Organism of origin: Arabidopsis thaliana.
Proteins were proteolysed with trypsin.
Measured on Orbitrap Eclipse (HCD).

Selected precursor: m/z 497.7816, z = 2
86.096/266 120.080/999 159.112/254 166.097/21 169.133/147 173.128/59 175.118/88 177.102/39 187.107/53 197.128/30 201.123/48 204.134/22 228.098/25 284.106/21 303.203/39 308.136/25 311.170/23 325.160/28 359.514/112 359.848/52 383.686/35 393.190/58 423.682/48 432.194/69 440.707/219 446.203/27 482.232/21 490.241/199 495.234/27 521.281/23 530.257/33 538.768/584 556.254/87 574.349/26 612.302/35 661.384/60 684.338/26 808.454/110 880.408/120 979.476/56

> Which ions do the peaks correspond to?
204.134 is y2 | 303.203 is y3 | 574.349 is y6 | 661.384 is y7 | 808.454 is y8 | 187.107 is b2 | 159.112 is a2 | 120.080 is imm(F)

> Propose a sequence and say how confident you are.
SVFSTAVVGK (high, 99%)